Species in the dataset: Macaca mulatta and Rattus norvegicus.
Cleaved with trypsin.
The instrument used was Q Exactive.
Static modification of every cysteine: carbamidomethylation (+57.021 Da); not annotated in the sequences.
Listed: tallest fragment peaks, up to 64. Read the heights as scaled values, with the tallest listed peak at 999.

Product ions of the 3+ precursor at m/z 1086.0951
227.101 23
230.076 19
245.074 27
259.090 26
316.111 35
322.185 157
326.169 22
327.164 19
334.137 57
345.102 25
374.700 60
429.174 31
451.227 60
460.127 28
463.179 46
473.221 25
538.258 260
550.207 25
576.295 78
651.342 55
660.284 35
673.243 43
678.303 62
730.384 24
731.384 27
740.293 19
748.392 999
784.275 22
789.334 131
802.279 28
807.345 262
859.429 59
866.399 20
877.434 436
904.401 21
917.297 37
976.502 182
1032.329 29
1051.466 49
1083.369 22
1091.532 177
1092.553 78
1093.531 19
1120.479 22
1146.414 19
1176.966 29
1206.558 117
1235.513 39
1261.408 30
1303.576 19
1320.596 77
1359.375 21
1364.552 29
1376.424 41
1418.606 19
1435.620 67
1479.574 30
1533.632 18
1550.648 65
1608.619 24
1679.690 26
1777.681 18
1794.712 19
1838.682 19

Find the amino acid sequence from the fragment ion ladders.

Precursor record: m/z 1086.0951 | charge 3+ | neutral mass 3255.263 Da.

y series read C-terminus first; origin at water plus a proton (19.018):
y2 322.185: +303.167 = possibly F + R
y3 451.227: +129.042 = E
y4 538.258: +87.031 = S
y5 651.342: +113.084 = L/I
y6 748.392: +97.050 = P
y7 877.434: +129.042 = E
y8 976.502: +99.068 = V
y9 1091.532: +115.030 = D
y10 1206.558: +115.026 = D
y11 1320.596: +114.038 = N
y12 1435.620: +115.024 = D
y13 1550.648: +115.028 = D
y14 1679.690: +129.042 = E
y15 1794.712: +115.022 = D
Gap between the last y ion and the whole peptide (MH+): 1461.56 = a stretch that the mass alone does not identify

We read the b series from the N-terminus, starting from a proton (1.007):
b? 334.137: +333.130 = possibly F + W, or M(+15.99) + W
b? 463.179: +129.042 = E
b? 550.207: +87.028 = S
b? 678.303: +128.096 = K
b? 807.345: +129.042 = E
b? 904.401: +97.056 = P
b? 1051.466: +147.065 = F

From b 1051.466, y 1794.712 and the neutral mass: 411.10 = a stretch that the mass alone does not identify

Together the steps give {333.130}ESKEPF{411.10}DEDDNDDVEPLSE{303.167}, with each open stretch written as its mass. L = Leu or Ile.

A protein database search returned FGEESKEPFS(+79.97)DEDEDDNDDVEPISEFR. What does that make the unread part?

FGE accounts for the 333.130 gap (calc. 333.132).
S(+79.97)DE accounts for the 411.10 gap (calc. 411.068).
FR accounts for the 303.167 gap (calc. 303.170).
Total: 3255.257 Da calculated, 3255.263 Da from the precursor.

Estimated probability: 99%
Identified fragments: 748.392 is y6 | 877.434 is y7 | 807.345 is b7 | 538.258 is y4 | 976.502 is y8 | 1091.532 is y9 | 322.185 is y2 | 789.334 is b7-18 | 1206.558 is y10 | 1320.596 is y11 | 1435.620 is y12 | 1550.648 is y13 | 678.303 is b6 | 374.700 is y6^2 | 451.227 is y3 | 859.429 is y7-18 | 334.137 is b3 | 651.342 is y5 | 1051.466 is b9 | 463.179 is b4 | 1235.513 is b11-98 | 316.111 is int(GEE) | 1479.574 is b13-98 | 1364.552 is b12-98 | 460.127 is int(DDND) | 245.074 is int(DE) | 259.090 is int(EE) | 1679.690 is y14 | 345.102 is int(DDN) | 550.207 is b5 | 730.384 is y6-18 | 1608.619 is b14-98 | 227.101 is int(EP) | 326.169 is int(VEP) | 1120.479 is b10-98 | 1083.369 is b18^2 | 904.401 is b8 | 740.293 is b13-98^2 | 1794.712 is y15 | 1303.576 is y11-17 | 230.076 is int(DN) | 1838.682 is b16-98 | 1418.606 is y12-17 | 1533.632 is y13-17 | 1777.681 is y15-17